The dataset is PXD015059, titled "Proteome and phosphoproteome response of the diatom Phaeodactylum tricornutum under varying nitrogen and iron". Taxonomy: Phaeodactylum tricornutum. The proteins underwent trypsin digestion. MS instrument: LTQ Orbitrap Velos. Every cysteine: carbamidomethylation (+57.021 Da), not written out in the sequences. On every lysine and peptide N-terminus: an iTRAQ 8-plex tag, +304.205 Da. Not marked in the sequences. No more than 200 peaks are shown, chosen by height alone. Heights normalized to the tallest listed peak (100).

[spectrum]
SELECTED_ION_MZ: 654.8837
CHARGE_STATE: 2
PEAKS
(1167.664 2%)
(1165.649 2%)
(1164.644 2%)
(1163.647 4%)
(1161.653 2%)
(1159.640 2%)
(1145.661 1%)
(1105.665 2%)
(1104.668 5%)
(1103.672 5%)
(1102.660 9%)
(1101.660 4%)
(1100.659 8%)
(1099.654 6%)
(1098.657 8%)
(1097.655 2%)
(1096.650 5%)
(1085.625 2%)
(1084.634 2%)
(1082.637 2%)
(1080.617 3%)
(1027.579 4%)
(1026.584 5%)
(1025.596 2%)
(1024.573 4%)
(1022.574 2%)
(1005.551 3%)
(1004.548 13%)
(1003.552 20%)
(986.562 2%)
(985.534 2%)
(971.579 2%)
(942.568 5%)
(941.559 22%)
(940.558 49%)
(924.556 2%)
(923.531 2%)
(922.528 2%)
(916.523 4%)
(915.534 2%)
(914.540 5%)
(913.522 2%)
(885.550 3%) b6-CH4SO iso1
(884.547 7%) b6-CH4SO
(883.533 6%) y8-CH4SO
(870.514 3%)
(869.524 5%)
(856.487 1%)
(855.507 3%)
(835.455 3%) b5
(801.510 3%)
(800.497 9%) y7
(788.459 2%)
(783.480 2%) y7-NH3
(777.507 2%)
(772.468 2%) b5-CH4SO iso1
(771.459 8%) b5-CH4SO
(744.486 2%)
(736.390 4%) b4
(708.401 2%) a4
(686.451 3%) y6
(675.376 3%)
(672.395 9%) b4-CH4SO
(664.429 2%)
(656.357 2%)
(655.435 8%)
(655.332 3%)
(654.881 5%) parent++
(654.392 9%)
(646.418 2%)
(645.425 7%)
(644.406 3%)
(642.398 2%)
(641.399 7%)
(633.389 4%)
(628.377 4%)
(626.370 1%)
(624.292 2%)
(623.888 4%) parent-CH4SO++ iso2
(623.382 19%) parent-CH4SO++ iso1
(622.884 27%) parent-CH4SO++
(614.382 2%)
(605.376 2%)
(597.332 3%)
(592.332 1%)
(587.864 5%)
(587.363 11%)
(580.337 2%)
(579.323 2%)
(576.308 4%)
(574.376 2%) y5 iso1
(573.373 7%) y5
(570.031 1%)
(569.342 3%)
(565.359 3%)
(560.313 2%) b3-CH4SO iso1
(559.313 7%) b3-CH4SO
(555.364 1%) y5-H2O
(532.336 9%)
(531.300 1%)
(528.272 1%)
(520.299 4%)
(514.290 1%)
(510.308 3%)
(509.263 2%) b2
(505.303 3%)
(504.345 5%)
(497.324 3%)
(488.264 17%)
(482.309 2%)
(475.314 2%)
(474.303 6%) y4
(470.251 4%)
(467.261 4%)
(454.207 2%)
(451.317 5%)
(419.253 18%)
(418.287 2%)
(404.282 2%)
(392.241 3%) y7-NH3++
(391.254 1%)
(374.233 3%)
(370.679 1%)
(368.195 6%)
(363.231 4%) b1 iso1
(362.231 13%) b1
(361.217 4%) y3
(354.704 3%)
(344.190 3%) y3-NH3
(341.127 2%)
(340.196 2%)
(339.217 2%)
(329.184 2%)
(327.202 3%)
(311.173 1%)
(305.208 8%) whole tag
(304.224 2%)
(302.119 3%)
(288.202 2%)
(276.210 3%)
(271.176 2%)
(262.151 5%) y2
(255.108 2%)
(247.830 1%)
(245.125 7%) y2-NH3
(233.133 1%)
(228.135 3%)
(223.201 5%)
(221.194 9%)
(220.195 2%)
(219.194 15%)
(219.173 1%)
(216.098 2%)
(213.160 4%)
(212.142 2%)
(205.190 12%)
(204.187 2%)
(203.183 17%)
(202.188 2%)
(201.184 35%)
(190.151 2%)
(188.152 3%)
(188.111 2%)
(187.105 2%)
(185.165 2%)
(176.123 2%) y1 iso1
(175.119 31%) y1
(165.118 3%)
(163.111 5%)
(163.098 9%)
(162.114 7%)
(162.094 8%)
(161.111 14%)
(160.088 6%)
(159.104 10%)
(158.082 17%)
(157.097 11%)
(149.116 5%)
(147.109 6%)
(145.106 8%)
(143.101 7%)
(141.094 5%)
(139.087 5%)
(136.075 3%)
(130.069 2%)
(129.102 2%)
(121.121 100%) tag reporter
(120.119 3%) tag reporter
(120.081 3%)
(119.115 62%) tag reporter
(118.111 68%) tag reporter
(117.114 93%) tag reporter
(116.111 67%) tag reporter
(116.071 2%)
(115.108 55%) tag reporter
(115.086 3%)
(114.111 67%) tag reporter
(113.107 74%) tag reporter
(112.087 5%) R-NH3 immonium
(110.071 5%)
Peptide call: GM(ox)NIVLVSR
Probability: 0.90
Modified residues: oxidation on M2 | Formula: C49[13C]7H101N16[15N]O16S | Bonds covered: 8 of 8 | Order not fixed by the main ion series: none